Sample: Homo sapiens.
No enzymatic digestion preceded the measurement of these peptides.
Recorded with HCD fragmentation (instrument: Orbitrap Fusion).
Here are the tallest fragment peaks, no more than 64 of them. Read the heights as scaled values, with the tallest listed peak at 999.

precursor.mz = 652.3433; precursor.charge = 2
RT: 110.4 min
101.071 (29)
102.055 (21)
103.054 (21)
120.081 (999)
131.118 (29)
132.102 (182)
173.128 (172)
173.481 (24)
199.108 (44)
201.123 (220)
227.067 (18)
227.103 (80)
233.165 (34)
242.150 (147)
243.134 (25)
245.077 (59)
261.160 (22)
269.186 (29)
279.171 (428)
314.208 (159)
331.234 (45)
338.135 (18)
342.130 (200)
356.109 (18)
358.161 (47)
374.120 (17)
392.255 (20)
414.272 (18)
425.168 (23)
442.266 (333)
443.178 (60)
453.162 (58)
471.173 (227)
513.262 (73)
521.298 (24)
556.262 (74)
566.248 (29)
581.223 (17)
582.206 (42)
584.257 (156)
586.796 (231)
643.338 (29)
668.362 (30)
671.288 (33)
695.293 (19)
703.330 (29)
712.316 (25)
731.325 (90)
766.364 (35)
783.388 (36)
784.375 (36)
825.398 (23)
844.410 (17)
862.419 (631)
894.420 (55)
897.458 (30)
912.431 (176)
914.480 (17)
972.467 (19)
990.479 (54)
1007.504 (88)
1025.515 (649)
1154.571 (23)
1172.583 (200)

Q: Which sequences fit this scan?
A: SLLQPEDELFL (99%)

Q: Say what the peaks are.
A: 101.071 is imm Q, 102.055 is imm E, 120.081 is imm F, 132.102 is y_1, 173.128 is a_2, 199.108 is internal PE-CO, 201.123 is b_2, 227.067 is internal ED-H2O, 227.103 is internal PE, 242.150 is internal LQ, 243.134 is internal EL, 245.077 is internal ED, 261.160 is y_2-H2O, 279.171 is y_2, 314.208 is b_3, 342.130 is internal PED, 356.109 is internal EDE-H2O, 358.161 is internal DEL, 374.120 is internal EDE, 392.255 is y_3, 414.272 is a_4, 442.266 is b_4, 471.173 is internal PEDE, 521.298 is y_4, 584.257 is internal PEDEL, 643.338 is precursor-H2O^2, 668.362 is b_6, 731.325 is internal PEDELF, 766.364 is b_7-NH3, 783.388 is b_7, 844.410 is y_7-H2O, 862.419 is y_7, 894.420 is b_8-H2O, 912.431 is b_8, 972.467 is y_8-H2O, 990.479 is y_8, 1007.504 is b_9-H2O, 1025.515 is b_9, 1154.571 is b_10-H2O, 1172.583 is b_10